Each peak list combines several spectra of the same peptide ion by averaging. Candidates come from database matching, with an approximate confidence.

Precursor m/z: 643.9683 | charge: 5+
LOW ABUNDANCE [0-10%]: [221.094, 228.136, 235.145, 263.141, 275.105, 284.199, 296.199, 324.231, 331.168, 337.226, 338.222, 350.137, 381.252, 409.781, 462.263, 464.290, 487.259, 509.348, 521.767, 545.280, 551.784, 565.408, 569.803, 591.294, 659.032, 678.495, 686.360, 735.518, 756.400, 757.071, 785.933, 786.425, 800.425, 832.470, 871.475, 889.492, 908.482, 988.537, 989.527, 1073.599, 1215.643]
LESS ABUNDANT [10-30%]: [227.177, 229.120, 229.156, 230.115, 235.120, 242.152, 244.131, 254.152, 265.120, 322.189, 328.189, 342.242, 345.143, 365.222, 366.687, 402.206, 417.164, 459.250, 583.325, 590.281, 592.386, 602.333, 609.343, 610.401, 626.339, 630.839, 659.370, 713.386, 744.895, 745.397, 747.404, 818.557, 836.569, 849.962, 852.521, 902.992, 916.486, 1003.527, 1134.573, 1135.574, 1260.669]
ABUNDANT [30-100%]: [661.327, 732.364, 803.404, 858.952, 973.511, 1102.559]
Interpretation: LIKPLLGTLEYGLPHKNLIEGIAAAMHFR (confidence 99%)
Mods: none
Calculated monoisotopic mass: 3214.8053 Da
Share of listed intensity explained: 55%
Source protein: Mannitol-1-phosphate 5-dehydrogenase (mtlD, P09424)
Order taken from the database: K3-L5, G12-L13, P14-H15, K16-L18, A25-M26, F28-R29
Fragment matches: 221.094 -> internal-YG | 227.177 -> b2 | 228.136 -> internal-NL | 235.120 -> internal-PH | 242.152 -> internal-GIA | 284.199 -> internal-LLG | 322.189 -> y2 | 324.231 -> internal-PLL | 331.168 -> y5^2 | 350.137 -> internal-EYG | 366.687 -> y6^2 | 381.252 -> internal-PLLG | 402.206 -> y7^2 | 409.781 -> b8-H2O^2 | 459.250 -> y3 | 487.259 -> y9^2 | 551.784 -> y10^2 | 565.408 -> b5 | 602.333 -> y16^3 | 659.032 -> y18^3 | 659.370 -> y18^3 iso1 | 661.327 -> y5 | 678.495 -> b6 | 713.386 -> y19^3 | 732.364 -> y6 | 735.518 -> b7 | 756.400 -> y20^3 | 785.933 -> y14^2 | 786.425 -> y14^2 iso1 | 803.404 -> y7 | 818.557 -> b8-H2O | 836.569 -> b8 | 852.521 -> b24^3 | 902.992 -> y16^2 | 916.486 -> y8 | 973.511 -> y9 | 1102.559 -> y10 | 1215.643 -> y11 | 1260.669 -> y23-H2O^2

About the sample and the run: In terms of species, the sample is from Escherichia coli. Fragmentation used: HCD.